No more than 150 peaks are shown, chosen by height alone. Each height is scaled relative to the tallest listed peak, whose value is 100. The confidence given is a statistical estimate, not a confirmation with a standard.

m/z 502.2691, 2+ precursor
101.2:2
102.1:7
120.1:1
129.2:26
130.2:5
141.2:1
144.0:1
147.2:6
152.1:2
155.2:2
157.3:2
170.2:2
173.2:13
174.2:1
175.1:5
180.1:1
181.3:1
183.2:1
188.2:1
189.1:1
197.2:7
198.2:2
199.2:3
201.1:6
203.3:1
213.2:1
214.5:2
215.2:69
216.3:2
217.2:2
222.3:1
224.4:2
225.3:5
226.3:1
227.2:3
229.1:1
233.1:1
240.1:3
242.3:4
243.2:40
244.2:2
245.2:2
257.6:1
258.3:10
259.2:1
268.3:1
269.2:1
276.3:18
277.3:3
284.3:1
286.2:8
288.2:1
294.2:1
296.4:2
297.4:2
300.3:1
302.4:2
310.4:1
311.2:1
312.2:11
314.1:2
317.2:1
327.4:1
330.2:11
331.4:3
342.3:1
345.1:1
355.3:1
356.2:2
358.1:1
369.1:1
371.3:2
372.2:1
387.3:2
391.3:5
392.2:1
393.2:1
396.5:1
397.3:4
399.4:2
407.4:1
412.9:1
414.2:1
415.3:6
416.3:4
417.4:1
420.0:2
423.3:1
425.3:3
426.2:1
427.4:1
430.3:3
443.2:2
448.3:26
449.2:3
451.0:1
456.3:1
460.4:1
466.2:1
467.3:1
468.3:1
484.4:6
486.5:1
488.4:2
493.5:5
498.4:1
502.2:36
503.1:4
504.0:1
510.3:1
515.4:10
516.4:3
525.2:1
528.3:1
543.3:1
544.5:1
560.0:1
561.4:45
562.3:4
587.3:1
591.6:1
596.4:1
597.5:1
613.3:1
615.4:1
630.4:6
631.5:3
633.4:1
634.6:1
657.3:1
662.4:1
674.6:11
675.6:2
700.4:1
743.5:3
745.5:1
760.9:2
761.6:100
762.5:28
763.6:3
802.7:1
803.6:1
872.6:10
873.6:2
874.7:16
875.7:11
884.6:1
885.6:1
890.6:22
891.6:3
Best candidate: LESILGDEK - high
Elemental formula: C43H74N10O17; Theoretical neutral mass: 1002.5233 Da; Mass error: +0.3 ppm; Cleavages seen: 8 of 8; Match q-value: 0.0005; Protein's organism: Deinococcus radiodurans; Measured neutral mass: 1002.524 Da
Peak assignments: y1-H2O 129.2 | y1 147.2 | a2 215.2 | b2-H2O 225.3 | b2 243.2 | y2-H2O 258.3 | y2 276.3 | a3 302.4 | b3-H2O 312.2 | b3 330.2 | y3 391.3 | y3 13C 392.2 | b4-H2O 425.3 | y4-H2O 430.3 | y4 448.3 | y4 13C 449.2 | y5 561.4 | y5 13C 562.3 | y6 674.6 | y6 13C 675.6 | y7-H2O 743.5 | y7 761.6 | y7 13C 762.5 | y8-H2O 872.6 | y8-H2O 13C 873.6 | y8 890.6 | y8 13C 891.6

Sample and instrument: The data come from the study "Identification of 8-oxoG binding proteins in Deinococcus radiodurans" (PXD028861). Species sampled: Deinococcus radiodurans R1 = ATCC 13939 = DSM 20539. The protein sample was treated with trypsin for digestion. The technique used to fragment the peptides was HCD. Fragment tolerance: 0.5 m/z.